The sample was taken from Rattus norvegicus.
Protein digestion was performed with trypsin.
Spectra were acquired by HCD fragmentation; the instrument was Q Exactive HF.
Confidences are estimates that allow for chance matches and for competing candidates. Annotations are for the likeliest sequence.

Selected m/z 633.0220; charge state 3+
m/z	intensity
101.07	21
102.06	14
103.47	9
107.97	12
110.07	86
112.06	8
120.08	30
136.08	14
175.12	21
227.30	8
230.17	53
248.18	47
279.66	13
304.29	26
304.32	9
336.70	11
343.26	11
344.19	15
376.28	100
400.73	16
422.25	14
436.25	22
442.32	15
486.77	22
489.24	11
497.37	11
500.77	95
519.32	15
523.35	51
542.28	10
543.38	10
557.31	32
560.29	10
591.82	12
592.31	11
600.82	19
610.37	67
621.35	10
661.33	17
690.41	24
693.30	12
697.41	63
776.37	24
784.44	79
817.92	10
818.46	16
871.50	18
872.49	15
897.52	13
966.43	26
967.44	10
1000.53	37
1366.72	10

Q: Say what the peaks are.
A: 376.28 is y1 +K[+229.1629], 523.35 is y2 +F, 610.37 is y3 +S, 697.41 is y4 +S, 784.44 is y5 +S, 897.52 is y6 +L, 279.66 is b3++ +[+229.1629]-RGD, 344.19 is b4++ +E, 400.73 is b5++ +L, 871.50 is b6 +A, 436.25 is b6++, 1000.53 is b7 +E, 500.77 is b7++, 557.31 is b8++ +L, 600.82 is b9++ +S, 591.82 is b9-H2O++, 592.31 is b9-NH3++, 102.06 is immonium E, 120.08 is immonium F, 230.17 is cleaved tag

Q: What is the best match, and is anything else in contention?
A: [+229.1629]-RGDELAELSSSFK[+229.1629]
Confidence in the match: 99%

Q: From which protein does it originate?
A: Spectrin repeat containing nuclear envelope protein 1 (Syne1, A0ABK0LEP2), residues 1193 to 1205 (other genes whose proteins hold it: 2).

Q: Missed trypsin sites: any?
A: 1, namely after R1.